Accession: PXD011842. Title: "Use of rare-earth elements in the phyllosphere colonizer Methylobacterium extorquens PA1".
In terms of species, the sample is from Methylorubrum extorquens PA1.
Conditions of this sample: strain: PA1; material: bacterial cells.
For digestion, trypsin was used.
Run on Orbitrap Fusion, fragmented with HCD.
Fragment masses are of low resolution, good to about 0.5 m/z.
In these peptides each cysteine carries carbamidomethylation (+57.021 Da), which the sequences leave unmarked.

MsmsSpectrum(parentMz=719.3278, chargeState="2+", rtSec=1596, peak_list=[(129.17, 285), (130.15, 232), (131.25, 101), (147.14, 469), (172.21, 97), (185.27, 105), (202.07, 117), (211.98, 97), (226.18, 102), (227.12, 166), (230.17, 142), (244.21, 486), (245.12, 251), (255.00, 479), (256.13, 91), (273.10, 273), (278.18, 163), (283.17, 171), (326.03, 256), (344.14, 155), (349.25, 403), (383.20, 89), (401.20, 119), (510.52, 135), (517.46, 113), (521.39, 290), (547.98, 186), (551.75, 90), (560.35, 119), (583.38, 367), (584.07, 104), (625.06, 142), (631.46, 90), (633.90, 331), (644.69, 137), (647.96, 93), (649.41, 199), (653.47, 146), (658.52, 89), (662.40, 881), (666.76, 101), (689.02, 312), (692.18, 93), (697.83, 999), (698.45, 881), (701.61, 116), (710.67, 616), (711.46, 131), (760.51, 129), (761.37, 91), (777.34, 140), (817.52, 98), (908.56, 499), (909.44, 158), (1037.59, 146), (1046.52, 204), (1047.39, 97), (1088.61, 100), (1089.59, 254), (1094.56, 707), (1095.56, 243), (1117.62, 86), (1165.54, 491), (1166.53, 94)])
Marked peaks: y1 = 147.14 | y2 = 278.18 | y3 = 349.25 | y5 = 521.39 | y6 = 649.41 | y7 = 777.34 | y8 = 908.56 | y9 = 1037.59 | y10 = 1094.56 | y10^2 = 547.98 | y11 = 1165.54 | y11^2 = 583.38 | y12^2 = 633.90 | y13^2 = 662.40 | b2 = 172.21 | b3 = 273.10 | b4 = 344.14 | b5 = 401.20 | b11 = 1089.59 | y1-18 = 129.17 | y6-18 = 631.46 | y7-17 = 760.51 | b5-18 = 383.20 | p-18^2 = 710.67 | y8 13C = 909.44 | y10 13C = 1095.56 | y11 13C = 1166.53
Interpretation: [Carbamyl]-AGTAGEMQKGDAMK, very likely, 85%
Molecular formula: C56H96N18O22S2; Theoretical neutral mass: 1436.6388 Da; Precursor error: +1.6 ppm; Intensity explained: 52%; Backbone bonds with an ion: 12 of 13; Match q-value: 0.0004; Neutral mass: 1436.641 Da; Residues whose order the peaks leave open: G10-D11